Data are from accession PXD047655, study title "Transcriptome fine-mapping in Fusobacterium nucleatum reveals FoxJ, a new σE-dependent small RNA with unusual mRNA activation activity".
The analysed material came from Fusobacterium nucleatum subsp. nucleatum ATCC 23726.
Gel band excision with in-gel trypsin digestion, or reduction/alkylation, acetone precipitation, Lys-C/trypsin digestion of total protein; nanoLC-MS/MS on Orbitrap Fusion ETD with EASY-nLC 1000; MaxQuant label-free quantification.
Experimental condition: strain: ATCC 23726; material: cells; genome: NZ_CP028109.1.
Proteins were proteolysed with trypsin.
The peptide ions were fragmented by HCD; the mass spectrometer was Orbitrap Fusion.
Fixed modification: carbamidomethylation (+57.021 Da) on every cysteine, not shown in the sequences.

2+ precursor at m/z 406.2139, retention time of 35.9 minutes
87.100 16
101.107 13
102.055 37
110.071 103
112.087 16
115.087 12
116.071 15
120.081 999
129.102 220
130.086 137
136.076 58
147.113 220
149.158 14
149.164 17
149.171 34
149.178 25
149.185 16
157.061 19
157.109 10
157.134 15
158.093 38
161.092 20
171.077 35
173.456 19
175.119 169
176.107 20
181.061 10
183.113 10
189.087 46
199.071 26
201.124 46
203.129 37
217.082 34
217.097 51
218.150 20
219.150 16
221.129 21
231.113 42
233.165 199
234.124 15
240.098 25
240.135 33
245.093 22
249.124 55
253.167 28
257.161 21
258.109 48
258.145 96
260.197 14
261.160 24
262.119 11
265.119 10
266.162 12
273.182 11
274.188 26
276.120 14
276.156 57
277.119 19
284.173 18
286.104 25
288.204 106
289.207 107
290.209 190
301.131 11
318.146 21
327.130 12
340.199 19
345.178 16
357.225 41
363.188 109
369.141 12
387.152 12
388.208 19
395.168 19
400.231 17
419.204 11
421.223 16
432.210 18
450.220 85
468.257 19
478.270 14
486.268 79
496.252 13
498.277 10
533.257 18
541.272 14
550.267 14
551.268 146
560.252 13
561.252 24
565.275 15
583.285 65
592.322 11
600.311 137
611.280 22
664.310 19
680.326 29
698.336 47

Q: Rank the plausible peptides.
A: LFTSSEK (0.99)

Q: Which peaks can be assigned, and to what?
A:
* 101.107 = immonium K
* 102.055 = immonium E
* 120.081 = immonium F
* 129.102 = y1-H2O
* 130.086 = y1-NH3
* 147.113 = y1
* 161.092 = int(TS-CO)
* 171.077 = int(TS-H2O)
* 189.087 = int(TS)
* 199.071 = int(SE-H2O)
* 217.082 = int(SE)
* 217.097 = y4-NH3^2
* 221.129 = int(FT-CO)
* 231.113 = int(FT-H2O)
* 233.165 = a2
* 249.124 = int(FT)
* 258.109 = int(TSS-H2O)
* 258.145 = y2-H2O
* 261.160 = b2
* 276.120 = int(TSS)
* 276.156 = y2
* 345.178 = y3-H2O
* 363.188 = y3
* 432.210 = y4-H2O
* 450.220 = y4
* 533.257 = y5-H2O
* 551.268 = y5
* 680.326 = y6-H2O
* 698.336 = y6

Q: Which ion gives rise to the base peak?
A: At m/z 120.081 the ion is immonium F, which denotes the immonium ion of phenylalanine.